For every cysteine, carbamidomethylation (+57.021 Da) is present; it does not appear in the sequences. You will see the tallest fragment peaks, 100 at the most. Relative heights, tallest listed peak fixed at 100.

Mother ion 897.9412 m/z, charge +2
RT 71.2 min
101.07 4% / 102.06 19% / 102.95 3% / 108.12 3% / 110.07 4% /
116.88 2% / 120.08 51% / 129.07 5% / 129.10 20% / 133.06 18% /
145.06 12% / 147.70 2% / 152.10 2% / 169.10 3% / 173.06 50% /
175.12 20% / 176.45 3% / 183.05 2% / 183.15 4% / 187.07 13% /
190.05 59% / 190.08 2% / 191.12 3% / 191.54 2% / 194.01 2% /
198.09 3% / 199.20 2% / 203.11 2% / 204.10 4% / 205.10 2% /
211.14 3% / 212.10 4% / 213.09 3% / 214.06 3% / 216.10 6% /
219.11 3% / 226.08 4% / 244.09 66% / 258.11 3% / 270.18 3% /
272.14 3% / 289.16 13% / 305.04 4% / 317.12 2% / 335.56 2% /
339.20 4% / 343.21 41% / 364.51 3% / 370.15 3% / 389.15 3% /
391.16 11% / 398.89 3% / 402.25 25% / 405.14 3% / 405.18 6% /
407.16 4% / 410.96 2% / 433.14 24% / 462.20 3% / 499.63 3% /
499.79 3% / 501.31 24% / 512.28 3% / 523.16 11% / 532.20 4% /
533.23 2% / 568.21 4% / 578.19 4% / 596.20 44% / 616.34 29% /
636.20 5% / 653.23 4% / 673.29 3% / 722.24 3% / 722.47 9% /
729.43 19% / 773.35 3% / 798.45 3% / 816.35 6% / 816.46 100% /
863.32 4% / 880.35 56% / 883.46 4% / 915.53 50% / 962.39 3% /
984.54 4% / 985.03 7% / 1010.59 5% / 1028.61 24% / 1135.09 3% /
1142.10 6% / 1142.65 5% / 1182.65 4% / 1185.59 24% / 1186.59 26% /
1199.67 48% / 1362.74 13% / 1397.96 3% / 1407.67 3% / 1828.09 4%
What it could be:
* [Acetyl]-M[Oxidation]ENYGNLVSLDVLNR (prob. 0.99)
Mods: acetylation on the N-terminus and oxidation on M1 | Formula: C76H123N21O27S | Monoisotopic mass: 1793.8618 Da | Matched intensity: 61% | Bond coverage: 13 of 14 | Source protein: Zinc finger protein 189 (ZNF189, O75820) | Species: Homo sapiens | Neutral mass: 1793.868 Da
Marked peaks: 102.06 imm. E | 175.12 y1 | 190.05 b1 | 216.10 int. EN-CO | 226.08 int. EN-H2O | 244.09 int. EN | 272.14 y2-NH3 | 289.16 y2 | 389.15 int. ENY-H2O | 402.25 y3 | 405.14 a3 | 407.16 int. ENY | 433.14 b3 | 501.31 y4 | 532.20 b4-CH4SO | 568.21 a4 | 578.19 b4-H2O | 596.20 b4 | 616.34 y5 | 636.20 b5-NH3 | 653.23 b5 | 729.43 y6 | 798.45 y7-H2O | 816.35 b7-CH4SO | 816.46 y7 | 863.32 b7-NH3 | 880.35 b7 | 915.53 y8 | 962.39 b8-NH3 | 1010.59 y9-H2O | 1028.61 y9 | 1142.65 y10 | 1182.65 y11-NH3 | 1199.67 y11 | 1362.74 y12

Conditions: Material from Homo sapiens was analysed. Sample conditions: strain: U2OS; material: cells; method: Q Exactive HF; fraction: F3. Peptide fragmentation: HCD.